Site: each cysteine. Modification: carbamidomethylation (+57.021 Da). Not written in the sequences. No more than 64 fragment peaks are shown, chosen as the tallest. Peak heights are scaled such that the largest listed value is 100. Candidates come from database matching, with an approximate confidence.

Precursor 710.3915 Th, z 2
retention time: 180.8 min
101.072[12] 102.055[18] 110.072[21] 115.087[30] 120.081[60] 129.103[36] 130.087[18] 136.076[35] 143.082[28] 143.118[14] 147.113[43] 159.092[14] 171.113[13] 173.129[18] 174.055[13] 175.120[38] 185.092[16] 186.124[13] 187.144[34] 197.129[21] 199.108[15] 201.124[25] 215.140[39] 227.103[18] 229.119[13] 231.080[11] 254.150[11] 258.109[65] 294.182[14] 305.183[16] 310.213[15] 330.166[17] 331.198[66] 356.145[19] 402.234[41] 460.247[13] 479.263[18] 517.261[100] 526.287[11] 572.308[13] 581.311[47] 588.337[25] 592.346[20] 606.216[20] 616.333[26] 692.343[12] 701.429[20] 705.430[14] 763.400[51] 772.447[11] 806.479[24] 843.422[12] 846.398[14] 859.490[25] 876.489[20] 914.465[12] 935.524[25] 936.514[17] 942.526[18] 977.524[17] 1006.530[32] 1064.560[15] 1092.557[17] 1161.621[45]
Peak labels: y1 at 147.11, y3 at 305.18, y5 at 517.26, y6 at 616.33, y7 at 763.40, y8 at 876.49, y9 at 977.52, y10 at 1092.56, b2 at 215.14, y1-H2O at 129.10, y1-NH3 at 130.09, y2-H2O at 186.12, b2-H2O at 197.13, b3-H2O at 310.21, b5-H2O at 526.29, a2 at 187.14, internal TLD at 330.17, immonium F at 120.08
Leading candidate: LTLDTIFVPN[Deamidated]TGK
Estimated confidence: confident
Mods: deamidation on N10
Molecular formula: C65H106N14O21
Calculated monoisotopic mass: 1418.7657 Da
Matched intensity: 35%
Bond coverage: 9 of 12
From protein: Non-selective voltage-gated ion channel VDAC3 (VDAC3, Q9Y277)
Protein positions: 97-109
Order not shown by the fragments: L1-T2, P9-N10, T11-G12

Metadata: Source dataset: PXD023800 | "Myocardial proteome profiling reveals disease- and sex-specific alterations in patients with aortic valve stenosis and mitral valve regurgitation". Sampled organism(s): Homo sapiens. Conditions of this sample: run type: pooled QC; method: Q Exactive HF-X, label-free data-dependent acquisition, unfractionated. Enzymatic digestion was performed using trypsin. Peptide fragmentation: HCD.